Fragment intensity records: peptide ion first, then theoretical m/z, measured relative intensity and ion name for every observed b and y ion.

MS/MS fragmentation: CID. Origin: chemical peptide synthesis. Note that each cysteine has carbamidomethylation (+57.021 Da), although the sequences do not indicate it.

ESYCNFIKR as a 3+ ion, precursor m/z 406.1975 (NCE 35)
```text
152.1106=0.7 <y2^2>
175.1190=0.4 <y1>
208.6526=0.4 <y3^2>
217.0819=0.3 <b2>
282.1868=4.0 <y4^2>
303.2139=0.2 <y2>
339.2083=100.0 <y5^2>
380.1452=0.9 <b3>
416.2980=0.4 <y3>
419.2236=37.0 <y6^2>
500.7553=12.2 <y7^2>
521.7368=0.1 <b8^2>
540.1759=0.8 <b4>
544.2713=1.6 <y8^2>
654.2188=0.1 <b5>
677.4093=0.1 <y5>
914.3713=0.1 <b7>
```

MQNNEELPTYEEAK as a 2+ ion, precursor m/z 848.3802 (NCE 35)
```text
260.1064=3.2 <b2>
347.1925=2.1 <y3>
374.1493=1.9 <b3>
419.2031=0.1 <y7^2>
475.7451=0.2 <y8^2>
476.2351=7.4 <y4>
488.1922=3.3 <b4>
540.2664=0.1 <y9^2>
617.2348=10.3 <b5>
639.2985=5.7 <y5>
661.8091=0.4 <y11^2>
718.8306=2.3 <y12^2>
740.3461=3.4 <y6>
746.2774=8.6 <b6>
782.8599=5.7 <y13^2>
837.3989=100.0 <y7>
859.3615=8.9 <b7>
950.4829=41.8 <y8>
956.4142=0.7 <b8>
1057.4619=2.0 <b9>
1079.5255=33.4 <y9>
1208.5681=12.0 <y10>
1220.5253=5.0 <b10>
1322.6111=8.4 <y11>
1349.5677=2.7 <b11>
1436.6539=23.2 <y12>
1478.6104=2.7 <b12>
1549.6475=2.0 <b13>
1564.7125=0.2 <y13>
```

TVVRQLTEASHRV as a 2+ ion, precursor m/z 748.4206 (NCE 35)
```text
274.1874=0.6 <y2>
400.2065=2.3 <y7^2>
411.2463=5.9 <y3>
456.2929=11.4 <b4>
498.2783=12.1 <y4>
543.3011=8.0 <b10^2>
569.3154=47.6 <y5>
584.3515=7.8 <b5>
598.8284=5.8 <y10^2>
648.3625=2.2 <y11^2>
689.8811=100.0 <b12^2>
697.8968=18.3 <y12^2>
698.3580=18.3 <y6>
798.4832=5.7 <b7>
799.4057=13.6 <y7>
912.4897=11.6 <y8>
927.5258=41.5 <b8>
998.5629=8.0 <b9>
1040.5483=18.9 <y9>
1085.5950=17.8 <b10>
1196.6494=0.6 <y10>
1222.6538=14.0 <b11>
1295.7179=2.5 <y11>
```

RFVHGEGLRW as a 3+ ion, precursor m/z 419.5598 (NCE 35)
```text
181.1028=0.1 <y2^2>
202.1263=0.3 <b3^2>
205.0972=4.6 <y1>
237.6448=1.1 <y3^2>
266.1555=0.5 <y4^2>
270.6557=89.1 <b4^2>
299.1664=35.8 <b5^2>
304.1768=5.2 <b2>
330.6768=0.2 <y5^2>
359.1876=2.9 <y6^2>
361.1983=3.5 <y2>
363.6877=29.1 <b6^2>
392.1985=10.0 <b7^2>
403.2452=100.0 <b3>
427.7170=11.4 <y7^2>
448.7405=2.7 <b8^2>
474.2823=6.2 <y3>
477.2512=2.1 <y8^2>
526.7911=12.3 <b9^2>
531.3038=66.1 <y4>
540.3041=22.2 <b4>
550.7855=1.9 <y9^2>
597.3256=2.2 <b5>
660.3464=18.8 <y5>
717.3679=81.7 <y6>
726.3682=0.8 <b6>
783.3896=0.5 <b7>
854.4268=1.6 <y7>
896.4737=0.4 <b8>
953.4952=0.4 <y8>
1100.5636=0.1 <y9>
```

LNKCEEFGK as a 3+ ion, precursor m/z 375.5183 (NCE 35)
```text
147.1128=0.9 <y1>
176.1050=0.4 <y3^2>
204.1343=2.9 <y2>
228.1343=5.0 <b2>
240.6263=0.6 <y4^2>
258.6336=1.0 <b4^2>
305.1476=0.4 <y5^2>
323.1549=1.9 <b5^2>
351.2027=12.6 <y3>
356.2292=2.1 <b3>
385.1629=1.3 <y6^2>
387.6762=2.2 <b6^2>
449.2104=27.7 <y7^2>
461.2104=0.6 <b7^2>
480.2453=6.2 <y4>
489.7211=3.4 <b8^2>
506.2318=100.0 <y8^2>
516.2599=0.3 <b4>
609.2878=1.4 <y5>
645.3025=0.4 <b5>
769.3185=2.4 <y6>
774.3451=0.4 <b6>
```